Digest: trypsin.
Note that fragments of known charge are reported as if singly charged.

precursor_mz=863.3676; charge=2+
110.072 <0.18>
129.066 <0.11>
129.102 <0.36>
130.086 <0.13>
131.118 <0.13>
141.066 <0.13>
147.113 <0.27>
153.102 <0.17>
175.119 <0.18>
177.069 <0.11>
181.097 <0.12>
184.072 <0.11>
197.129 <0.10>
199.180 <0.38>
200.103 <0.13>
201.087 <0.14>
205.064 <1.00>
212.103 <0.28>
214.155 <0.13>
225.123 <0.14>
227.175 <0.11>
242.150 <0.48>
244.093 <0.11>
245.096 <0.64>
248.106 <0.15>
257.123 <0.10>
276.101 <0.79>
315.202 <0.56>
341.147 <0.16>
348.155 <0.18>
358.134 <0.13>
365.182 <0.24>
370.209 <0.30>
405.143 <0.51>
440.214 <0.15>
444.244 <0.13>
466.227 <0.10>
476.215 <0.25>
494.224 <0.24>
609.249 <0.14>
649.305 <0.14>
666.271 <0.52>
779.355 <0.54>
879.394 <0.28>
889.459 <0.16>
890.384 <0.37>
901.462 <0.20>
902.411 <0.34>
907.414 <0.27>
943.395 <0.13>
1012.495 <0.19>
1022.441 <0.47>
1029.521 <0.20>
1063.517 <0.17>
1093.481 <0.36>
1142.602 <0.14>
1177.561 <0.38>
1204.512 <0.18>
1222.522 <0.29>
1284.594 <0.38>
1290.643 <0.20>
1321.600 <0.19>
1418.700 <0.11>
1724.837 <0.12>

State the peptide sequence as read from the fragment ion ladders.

Given a precursor m/z of 863.3676 and a charge of 2+, the neutral mass equals 1724.721 Da.

We read the y series from the C-terminus, starting from water plus a proton (19.018):
y1 147.113: +128.095 = K
y 365.182: +218.069 = a mass that would fit A + M(+15.99), or M + S
y 494.224: +129.042 = E
y 609.249: +115.025 = D
y 666.271: +57.022 = G
y 779.355: +113.084 = L/I
y 907.414: +128.059 = Q
y 1022.441: +115.027 = D
y 1093.481: +71.040 = A
y 1222.522: +129.041 = E
y 1321.600: +99.078 = V
From the final y ion to the full peptide (MH+): 404.13 = a gap, not read here

The b-ion series, read from the N-terminus, with a start of 1.007 (one proton):
b2 205.064: +204.057 = a mass that would fit G + M(+15.99)
b3 276.101: +71.037 = A
b4 405.143: +129.042 = E

Result: [204.057]AEVEADQLGDE[218.069]K, incomplete where a mass is shown. L stands for leucine or isoleucine, which have the same mass.

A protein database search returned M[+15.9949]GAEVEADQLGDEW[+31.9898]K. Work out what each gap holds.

- M[+15.9949]G: calculated 204.057, observed 204.057
- W[+31.9898]: calculated 218.069, observed 218.069
The peptide's calculated mass is 1724.720 Da.

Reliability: 90%
Annotated peaks: y1 at 147.11, y2 at 365.18, y3 at 494.22, y4 at 609.25, y5 at 666.27, y6 at 779.36, y7 at 907.41, y8 at 1022.44, y9 at 1093.48, y10 at 1222.52, y11 at 1321.60, b2 at 205.06, b3 at 276.10, b4 at 405.14, y1-H2O at 129.10, y1-NH3 at 130.09, y2-NH3 at 348.16, y3-H2O at 476.22, y7-NH3 at 890.38, y10-H2O at 1204.51, b2-CH4SO at 141.07, b3-CH4SO at 212.10, b4-CH4SO at 341.15, b5-CH4SO at 440.21, a2 at 177.07, a3 at 248.11, internal GA at 129.07, internal AE at 201.09, internal QL-CO at 214.16, internal QL at 242.15, internal DQ at 244.09